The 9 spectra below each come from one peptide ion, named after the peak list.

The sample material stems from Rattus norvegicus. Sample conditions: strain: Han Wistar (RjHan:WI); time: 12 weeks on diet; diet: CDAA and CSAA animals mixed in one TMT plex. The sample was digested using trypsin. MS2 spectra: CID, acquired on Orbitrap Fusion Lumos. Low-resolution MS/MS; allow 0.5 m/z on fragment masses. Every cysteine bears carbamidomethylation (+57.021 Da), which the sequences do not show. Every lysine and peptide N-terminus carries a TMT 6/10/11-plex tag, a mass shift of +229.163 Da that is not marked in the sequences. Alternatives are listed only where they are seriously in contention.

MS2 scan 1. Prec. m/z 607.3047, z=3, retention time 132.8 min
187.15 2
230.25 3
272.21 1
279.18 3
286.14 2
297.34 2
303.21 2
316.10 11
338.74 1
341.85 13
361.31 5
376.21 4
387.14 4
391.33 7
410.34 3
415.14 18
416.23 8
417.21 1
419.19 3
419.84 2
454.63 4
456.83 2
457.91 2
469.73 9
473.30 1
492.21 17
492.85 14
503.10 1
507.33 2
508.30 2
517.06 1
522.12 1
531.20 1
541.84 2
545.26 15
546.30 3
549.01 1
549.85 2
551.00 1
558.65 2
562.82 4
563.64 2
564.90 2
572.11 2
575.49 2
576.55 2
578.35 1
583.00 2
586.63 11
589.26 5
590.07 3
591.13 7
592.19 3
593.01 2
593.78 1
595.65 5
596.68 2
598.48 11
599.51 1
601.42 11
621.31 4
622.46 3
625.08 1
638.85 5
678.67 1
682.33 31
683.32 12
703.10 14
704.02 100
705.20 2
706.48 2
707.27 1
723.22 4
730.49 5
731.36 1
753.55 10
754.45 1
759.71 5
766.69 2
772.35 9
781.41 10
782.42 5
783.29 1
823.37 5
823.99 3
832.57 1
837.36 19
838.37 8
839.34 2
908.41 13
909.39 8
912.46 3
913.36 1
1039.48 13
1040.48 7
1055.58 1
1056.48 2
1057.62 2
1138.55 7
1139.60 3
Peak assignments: 416.23 (y3 +IQR), 545.26 (y4 +E), 682.33 (y5 +H), 341.85 (y5(2+)), 781.41 (y6 +V), 391.33 (y6(2+)), 912.46 (y7 +M), 456.83 (y7(2+)), 492.21 (y8(2+) +A), 549.85 (y9(2+) +D), 730.49 (y12(2+) +PYT), 621.31 (b3 +MPY), 837.36 (b5 +TD), 908.41 (b6 +A), 1039.48 (b7 +M), 1138.55 (b8 +V), 703.10 (b10(2+) +HE), 823.37 (b12(2+) +IQ), 286.14 (y2-17), 601.42 (precursor-18(3+)), 417.21 (y3 isotope), 546.30 (y4 isotope), 683.32 (y5 isotope), 782.42 (y6 isotope), 838.37 (b5 isotope), 909.39 (b6 isotope), 913.36 (y7 isotope), 1040.48 (b7 isotope), 1139.60 (b8 isotope)
Assignment: MPYTDAMVHEIQR, probability 0.99
Explained intensity: 43%

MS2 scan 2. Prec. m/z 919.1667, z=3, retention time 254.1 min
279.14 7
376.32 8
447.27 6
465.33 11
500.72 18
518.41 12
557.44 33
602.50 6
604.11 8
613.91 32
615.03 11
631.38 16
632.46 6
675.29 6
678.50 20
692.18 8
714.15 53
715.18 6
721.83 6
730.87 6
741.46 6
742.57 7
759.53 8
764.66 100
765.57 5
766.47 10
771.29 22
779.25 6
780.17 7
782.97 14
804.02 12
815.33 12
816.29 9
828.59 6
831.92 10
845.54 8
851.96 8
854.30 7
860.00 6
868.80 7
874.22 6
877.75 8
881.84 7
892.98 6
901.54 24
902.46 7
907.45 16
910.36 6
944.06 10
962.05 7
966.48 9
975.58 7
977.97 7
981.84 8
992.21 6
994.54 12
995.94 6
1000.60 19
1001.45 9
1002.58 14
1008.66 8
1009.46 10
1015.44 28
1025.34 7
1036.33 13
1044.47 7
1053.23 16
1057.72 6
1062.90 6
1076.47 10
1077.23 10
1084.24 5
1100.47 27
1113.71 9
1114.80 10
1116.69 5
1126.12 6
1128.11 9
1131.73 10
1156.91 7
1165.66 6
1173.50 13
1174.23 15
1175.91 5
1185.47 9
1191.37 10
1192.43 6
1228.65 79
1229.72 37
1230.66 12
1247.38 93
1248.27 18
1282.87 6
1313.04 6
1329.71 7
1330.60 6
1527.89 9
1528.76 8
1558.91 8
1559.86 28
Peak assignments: 901.54 (y8), 1002.58 (y9 +T), 1131.73 (y10 +E), 1228.65 (y11 +P), 1329.71 (y12 +T), 465.33 (b7(2+)), 1000.60 (b8 +A), 1113.71 (b9 +L), 557.44 (b9(2+)), 613.91 (b10(2+) +L), 678.50 (b11(2+) +E), 714.15 (b12(2+) +A), 1527.89 (b13 +T), 764.66 (b13(2+)), 877.75 (b15(2+) +PE), 1191.37 (b21(2+)), 804.02 (b14-18(2+)), 902.46 (y8 isotope), 1001.45 (b8 isotope), 1229.72 (y11 isotope), 1330.60 (y12 isotope), 1528.76 (b13 isotope)
Assignment: MGVEAVLALLEATPETPACVVSLR, probability 0.90
Explained intensity: 39%

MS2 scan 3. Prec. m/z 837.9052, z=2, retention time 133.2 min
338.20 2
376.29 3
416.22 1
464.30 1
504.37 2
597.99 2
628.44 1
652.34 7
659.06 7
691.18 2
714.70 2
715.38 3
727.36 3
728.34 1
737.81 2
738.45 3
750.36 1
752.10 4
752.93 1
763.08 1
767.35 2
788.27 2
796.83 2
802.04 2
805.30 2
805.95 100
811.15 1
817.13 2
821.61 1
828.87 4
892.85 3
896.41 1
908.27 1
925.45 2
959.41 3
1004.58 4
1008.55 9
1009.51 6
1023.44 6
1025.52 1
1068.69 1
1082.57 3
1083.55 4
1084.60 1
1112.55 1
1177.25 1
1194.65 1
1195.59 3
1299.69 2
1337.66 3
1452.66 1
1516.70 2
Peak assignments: 376.29 (y1 +K), 652.34 (y3 +FE), 1023.44 (b6), 1008.55 (y6-17), 504.37 (y6-18(2+)), 828.87 (precursor-18(2+)), 1009.51 (y6-17 isotope)
Assignment: WM(+15.99)SEEDFEK, probability 0.90
Explained intensity: 16%

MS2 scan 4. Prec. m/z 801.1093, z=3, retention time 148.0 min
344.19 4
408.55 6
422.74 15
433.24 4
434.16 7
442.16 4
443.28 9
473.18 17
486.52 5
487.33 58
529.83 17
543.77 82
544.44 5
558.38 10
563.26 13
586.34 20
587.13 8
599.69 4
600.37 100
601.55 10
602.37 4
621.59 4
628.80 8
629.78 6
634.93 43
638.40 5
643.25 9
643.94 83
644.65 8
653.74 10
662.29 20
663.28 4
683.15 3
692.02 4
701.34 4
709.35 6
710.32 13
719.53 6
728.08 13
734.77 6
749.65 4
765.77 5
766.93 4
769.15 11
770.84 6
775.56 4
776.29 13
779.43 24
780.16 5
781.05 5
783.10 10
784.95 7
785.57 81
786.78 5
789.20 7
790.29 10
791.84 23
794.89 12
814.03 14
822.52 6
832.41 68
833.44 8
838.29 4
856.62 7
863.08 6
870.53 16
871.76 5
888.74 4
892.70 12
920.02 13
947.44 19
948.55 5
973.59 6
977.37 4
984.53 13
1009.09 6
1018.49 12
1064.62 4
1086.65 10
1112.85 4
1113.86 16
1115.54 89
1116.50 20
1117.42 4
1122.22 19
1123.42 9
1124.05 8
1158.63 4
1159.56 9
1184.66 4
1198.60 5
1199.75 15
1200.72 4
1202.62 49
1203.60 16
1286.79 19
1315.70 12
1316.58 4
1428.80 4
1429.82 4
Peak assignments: 434.16 (y3 +CVR), 563.26 (y4 +E), 662.29 (y5 +V), 832.41 (y7 +GI), 947.44 (y8 +D), 1018.49 (y9 +A), 1115.54 (y10 +P), 558.38 (y10(2+)), 1202.62 (y11 +S), 1315.70 (y12 +L), 1428.80 (y13 +L), 779.43 (y14(2+) +E), 422.74 (b3(2+) +KQE), 973.59 (b4 +E), 487.33 (b4(2+)), 1086.65 (b5 +L), 543.77 (b5(2+)), 1199.75 (b6 +L), 600.37 (b6(2+)), 1286.79 (b7 +S), 643.94 (b7(2+)), 728.08 (b9(2+) +PA), 785.57 (b10(2+) +D), 814.03 (b11(2+) +G), 870.53 (b12(2+) +I), 920.02 (b13(2+) +V), 984.53 (b14(2+) +E), 1064.62 (b15(2+) +C), 663.28 (y5 isotope), 833.44 (y7 isotope), 948.55 (y8 isotope), 1116.50 (y10 isotope), 1200.72 (b6 isotope), 1203.60 (y11 isotope), 1316.58 (y12 isotope), 1429.82 (y13 isotope)
Assignment: KQEELLSPADGIVECVR, probability 0.99
Explained intensity: 64%

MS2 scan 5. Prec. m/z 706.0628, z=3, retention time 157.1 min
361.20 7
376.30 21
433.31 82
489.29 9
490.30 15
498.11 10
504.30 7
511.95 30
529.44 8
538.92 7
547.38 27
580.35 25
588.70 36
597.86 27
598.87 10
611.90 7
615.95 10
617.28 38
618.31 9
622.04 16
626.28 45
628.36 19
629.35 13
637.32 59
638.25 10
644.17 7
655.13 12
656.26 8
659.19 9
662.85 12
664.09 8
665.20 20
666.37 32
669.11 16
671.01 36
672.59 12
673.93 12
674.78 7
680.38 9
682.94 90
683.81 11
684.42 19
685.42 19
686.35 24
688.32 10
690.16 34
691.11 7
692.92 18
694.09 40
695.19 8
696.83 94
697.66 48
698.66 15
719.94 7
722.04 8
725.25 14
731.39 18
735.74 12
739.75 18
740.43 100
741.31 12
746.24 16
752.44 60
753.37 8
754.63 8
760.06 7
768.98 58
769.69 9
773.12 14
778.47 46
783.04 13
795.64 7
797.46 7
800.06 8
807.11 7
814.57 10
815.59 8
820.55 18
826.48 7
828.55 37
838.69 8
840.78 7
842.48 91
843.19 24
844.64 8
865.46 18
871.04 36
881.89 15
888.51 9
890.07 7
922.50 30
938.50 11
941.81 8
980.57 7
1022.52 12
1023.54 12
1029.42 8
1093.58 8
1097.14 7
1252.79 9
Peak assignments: 376.30 (y1 +K), 433.31 (y2 +G), 580.35 (y3 +F), 637.32 (y4 +G), 752.44 (y5 +D), 865.46 (y6 +L), 922.50 (y7 +G), 611.90 (y10(2+) +QAT), 666.37 (b4), 1022.52 (b7 +DLQ), 511.95 (b7(2+)), 1093.58 (b8 +A), 547.38 (b8(2+)), 597.86 (b9(2+) +T), 626.28 (b10(2+) +G), 682.94 (b11(2+) +L), 740.43 (b12(2+) +D), 768.98 (b13(2+) +G), 842.48 (b14(2+) +F), 871.04 (b15(2+) +G), 617.28 (b10-18(2+)), 731.39 (b12-18(2+)), 760.06 (b13-18(2+)), 638.25 (y4 isotope), 753.37 (y5 isotope)
Assignment: IHSVDLQATGLDGFGK, probability 0.99
Explained intensity: 46%

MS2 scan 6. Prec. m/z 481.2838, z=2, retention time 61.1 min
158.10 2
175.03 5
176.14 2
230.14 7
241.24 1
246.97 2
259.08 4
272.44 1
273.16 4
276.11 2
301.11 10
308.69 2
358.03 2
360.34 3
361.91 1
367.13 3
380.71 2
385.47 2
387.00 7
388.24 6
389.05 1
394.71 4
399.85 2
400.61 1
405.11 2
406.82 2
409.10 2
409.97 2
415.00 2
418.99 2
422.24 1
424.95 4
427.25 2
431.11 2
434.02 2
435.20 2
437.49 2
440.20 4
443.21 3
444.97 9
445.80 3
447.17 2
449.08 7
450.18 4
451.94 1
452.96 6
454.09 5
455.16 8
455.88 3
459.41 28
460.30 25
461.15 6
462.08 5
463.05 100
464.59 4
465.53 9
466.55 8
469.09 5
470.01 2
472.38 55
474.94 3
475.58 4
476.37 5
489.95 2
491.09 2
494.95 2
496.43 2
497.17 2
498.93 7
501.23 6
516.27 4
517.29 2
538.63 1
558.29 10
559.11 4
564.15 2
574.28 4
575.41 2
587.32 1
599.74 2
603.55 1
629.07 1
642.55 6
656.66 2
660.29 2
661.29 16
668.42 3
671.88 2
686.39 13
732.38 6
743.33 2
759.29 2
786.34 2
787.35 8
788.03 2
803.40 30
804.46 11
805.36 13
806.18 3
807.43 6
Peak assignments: 175.03 (y1 +R), 574.28 (y5), 661.29 (y6 +S), 301.11 (b1 +A), 501.23 (b3 +SI), 558.29 (b4 +G), 686.39 (b5 +Q), 787.35 (b6 +T), 259.08 (y2-17), 443.21 (y4-18), 668.42 (b5-18), 273.16 (a1), 472.38 (precursor-18(2+)), 559.11 (b4 isotope), 575.41 (y5 isotope)
Assignment: ASIGQTR, probability 0.95
Explained intensity: 24%

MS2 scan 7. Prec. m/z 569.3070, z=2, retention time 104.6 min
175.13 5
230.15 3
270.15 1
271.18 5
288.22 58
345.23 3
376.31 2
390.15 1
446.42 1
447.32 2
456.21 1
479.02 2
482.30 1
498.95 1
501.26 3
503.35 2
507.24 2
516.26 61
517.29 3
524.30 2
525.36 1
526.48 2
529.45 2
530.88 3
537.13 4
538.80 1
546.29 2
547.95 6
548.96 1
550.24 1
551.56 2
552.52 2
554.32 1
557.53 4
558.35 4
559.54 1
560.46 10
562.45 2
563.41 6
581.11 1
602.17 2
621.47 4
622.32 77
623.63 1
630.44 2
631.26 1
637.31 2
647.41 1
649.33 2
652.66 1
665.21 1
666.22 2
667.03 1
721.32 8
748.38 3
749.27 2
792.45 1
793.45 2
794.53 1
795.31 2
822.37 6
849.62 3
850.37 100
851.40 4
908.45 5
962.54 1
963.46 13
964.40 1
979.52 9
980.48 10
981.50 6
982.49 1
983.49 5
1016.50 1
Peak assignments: 175.13 (y1 +R), 288.22 (y2 +I), 516.26 (y4 +VE), 507.24 (b3 +GGY), 622.32 (b4 +D), 721.32 (b5 +V), 850.37 (b6 +E), 963.46 (b7 +I), 271.18 (y2-17), 822.37 (a6), 560.46 (precursor-18(2+)), 517.29 (y4 isotope), 964.40 (b7 isotope)
Assignment: GGYDVEIR, probability 0.99
Explained intensity: 71%

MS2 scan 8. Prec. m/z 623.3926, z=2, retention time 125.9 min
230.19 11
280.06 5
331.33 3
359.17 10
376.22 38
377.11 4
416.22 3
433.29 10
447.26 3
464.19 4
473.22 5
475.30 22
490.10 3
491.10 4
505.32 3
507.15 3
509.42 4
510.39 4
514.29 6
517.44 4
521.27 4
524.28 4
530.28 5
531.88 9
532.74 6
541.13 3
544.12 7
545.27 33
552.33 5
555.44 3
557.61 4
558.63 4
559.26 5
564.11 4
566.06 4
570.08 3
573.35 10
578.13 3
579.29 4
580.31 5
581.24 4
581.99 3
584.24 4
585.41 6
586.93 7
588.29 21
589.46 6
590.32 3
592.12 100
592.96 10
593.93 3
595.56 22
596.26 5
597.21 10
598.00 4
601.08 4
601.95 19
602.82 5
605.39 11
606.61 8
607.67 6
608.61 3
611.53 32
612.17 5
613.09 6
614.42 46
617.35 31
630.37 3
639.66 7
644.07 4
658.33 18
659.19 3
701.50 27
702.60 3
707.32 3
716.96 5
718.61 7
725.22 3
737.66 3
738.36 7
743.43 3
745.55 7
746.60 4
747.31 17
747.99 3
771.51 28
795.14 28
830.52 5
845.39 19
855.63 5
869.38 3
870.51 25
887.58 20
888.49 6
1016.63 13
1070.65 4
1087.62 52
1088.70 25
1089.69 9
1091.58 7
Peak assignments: 376.22 (y1 +K), 475.30 (y2 +V), 588.29 (y3 +L), 701.50 (y4 +L), 830.52 (y5 +E), 887.58 (y6 +G), 359.17 (b1 +E), 416.22 (b2 +G), 545.27 (b3 +E), 658.33 (b4 +L), 771.51 (b5 +L), 870.51 (b6 +V), 630.37 (a4), 743.43 (a5), 614.42 (precursor-18(2+)), 377.11 (y1 isotope), 589.46 (y3 isotope), 659.19 (b4 isotope), 702.60 (y4 isotope), 888.49 (y6 isotope)
Assignment: EGELLVK, probability 0.98
Explained intensity: 31%

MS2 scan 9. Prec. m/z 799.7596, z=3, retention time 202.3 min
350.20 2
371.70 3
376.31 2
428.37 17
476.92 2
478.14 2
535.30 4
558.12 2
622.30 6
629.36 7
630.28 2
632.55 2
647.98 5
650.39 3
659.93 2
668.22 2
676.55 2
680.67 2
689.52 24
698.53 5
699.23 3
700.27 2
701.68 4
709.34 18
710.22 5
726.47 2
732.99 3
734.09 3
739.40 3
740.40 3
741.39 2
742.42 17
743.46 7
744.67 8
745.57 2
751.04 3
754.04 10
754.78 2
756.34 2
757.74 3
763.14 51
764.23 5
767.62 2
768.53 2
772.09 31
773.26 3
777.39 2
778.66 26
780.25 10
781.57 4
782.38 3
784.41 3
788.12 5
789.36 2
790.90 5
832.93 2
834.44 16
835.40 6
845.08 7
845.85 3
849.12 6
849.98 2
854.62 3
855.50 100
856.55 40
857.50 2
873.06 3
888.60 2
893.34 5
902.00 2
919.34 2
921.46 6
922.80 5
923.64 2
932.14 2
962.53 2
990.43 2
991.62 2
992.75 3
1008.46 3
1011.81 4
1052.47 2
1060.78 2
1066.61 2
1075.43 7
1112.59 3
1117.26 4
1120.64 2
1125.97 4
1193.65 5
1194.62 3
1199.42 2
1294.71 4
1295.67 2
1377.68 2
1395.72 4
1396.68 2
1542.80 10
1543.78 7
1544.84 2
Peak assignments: 350.20 (y3 +TTE), 535.30 (y5 +GQ), 622.30 (y6 +S), 709.34 (y7 +S), 780.25 (y8 +A), 893.34 (y9 +L), 1542.80 (y16), 629.36 (b5), 742.42 (b6 +L), 855.50 (b7 +I), 428.37 (b7(2+)), 763.14 (y8-17 or y16-18(2+)), 630.28 (b5 isotope), 710.22 (y7 isotope), 743.46 (b6 isotope), 856.55 (b7 isotope), 1543.78 (y16 isotope)
Assignment: VTGAALIPPPGETALASSGQTTE, probability 0.99
Explained intensity: 47%